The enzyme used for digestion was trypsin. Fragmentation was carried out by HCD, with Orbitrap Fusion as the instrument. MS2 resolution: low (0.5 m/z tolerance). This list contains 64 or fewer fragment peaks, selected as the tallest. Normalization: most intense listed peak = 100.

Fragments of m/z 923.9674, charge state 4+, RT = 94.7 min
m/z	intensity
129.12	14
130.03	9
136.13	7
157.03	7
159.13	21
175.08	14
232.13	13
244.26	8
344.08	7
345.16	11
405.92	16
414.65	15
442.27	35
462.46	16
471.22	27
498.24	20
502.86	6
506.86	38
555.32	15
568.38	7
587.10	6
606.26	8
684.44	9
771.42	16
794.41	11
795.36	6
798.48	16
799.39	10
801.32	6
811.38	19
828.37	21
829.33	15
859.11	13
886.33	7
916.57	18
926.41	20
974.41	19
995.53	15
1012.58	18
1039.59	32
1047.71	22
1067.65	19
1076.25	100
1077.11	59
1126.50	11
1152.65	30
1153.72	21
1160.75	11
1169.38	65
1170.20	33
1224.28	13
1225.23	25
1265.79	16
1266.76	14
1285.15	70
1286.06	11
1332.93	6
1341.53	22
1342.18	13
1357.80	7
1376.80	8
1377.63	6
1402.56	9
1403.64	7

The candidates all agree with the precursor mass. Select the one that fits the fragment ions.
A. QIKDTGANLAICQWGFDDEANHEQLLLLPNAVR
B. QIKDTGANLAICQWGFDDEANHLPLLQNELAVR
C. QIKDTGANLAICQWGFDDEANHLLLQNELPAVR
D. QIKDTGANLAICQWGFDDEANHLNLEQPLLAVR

Best fit: C

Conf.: 99%
Fragment matches:
y19++	1076.25
y20++	1169.38
b10++	506.86
y4	442.27
y9	1039.59
y10	1152.65
b9++	471.22
y23++	1341.53
y18++	1047.71
y10 M+1	1153.72
b8	828.37
imm W	159.13
y8	926.41
y17++	974.41
b8-NH3	811.38
b10	1012.58
y16++	916.57
y11	1265.79
y7	798.48
b8++	414.65
y5	555.32
b10-NH3	995.53
y1	175.08
y11 M+1	1266.76
y21-H2O++	1224.28
y15++	859.11
y14++	794.41
y3	345.16
y7 M+1	799.39
y6	684.44
y24++	1376.80
y1-H2O	157.03
b5-H2O	568.38